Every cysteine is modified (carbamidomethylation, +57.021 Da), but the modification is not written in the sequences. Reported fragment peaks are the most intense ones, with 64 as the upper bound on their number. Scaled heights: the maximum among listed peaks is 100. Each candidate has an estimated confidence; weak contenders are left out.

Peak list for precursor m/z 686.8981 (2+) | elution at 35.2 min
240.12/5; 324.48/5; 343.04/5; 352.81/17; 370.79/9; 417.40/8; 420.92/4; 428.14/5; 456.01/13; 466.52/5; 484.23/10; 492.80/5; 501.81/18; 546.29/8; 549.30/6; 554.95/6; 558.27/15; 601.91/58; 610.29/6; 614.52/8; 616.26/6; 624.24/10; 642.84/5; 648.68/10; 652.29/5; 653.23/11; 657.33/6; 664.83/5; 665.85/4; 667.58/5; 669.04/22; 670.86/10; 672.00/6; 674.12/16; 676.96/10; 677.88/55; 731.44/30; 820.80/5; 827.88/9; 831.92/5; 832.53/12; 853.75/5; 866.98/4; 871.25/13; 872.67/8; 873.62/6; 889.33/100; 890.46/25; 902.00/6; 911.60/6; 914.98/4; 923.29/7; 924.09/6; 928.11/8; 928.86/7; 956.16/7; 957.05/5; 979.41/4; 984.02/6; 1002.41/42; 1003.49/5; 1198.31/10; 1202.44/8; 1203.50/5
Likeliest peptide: GISLLGTGKELER
Match confidence: firm
Elemental formula: C59H105N17O20
Error: +6.9 ppm
Matched intensity: 62%
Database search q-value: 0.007
Neutral mass: 1371.782 Da
Termini: one end was not made by the enzyme
Peak labels:
- 240.12: b(3)-H2O
- 343.04: a(4)
- 456.01: a(5)
- 484.23: b(5)
- 501.81: y(9)^2
- 546.29: y(4)
- 558.27: y(10)^2
- 601.91: y(11)^2
- 624.24: b(7)-H2O
- 657.33: y(5)-NH3
- 674.12: y(5)
- 677.88: precursor-H2O^2
- 731.44: y(6)
- 832.53: y(7)
- 871.25: y(8)-H2O
- 889.33: y(8)
- 890.46: y(8) isotope
- 1002.41: y(9)
- 1003.49: y(9) isotope
- 1198.31: b(12)
- 1202.44: y(11)
- 1203.50: y(11) isotope

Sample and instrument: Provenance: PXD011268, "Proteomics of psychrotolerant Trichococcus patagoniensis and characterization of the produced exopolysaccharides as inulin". The sample analysed here came from Trichococcus patagoniensis. Recorded for this sample: strain: DSM 18806T; material: cells; treatment: growth at 0 °C; extract: French press lysate, in-gel tryptic digest; fraction: gel slice d. Enzymatic digestion was performed using trypsin. The fragmentation method was CID, and the measurements were made on LTQ Orbitrap. Low-resolution MS/MS; allow 0.5 m/z on fragment masses.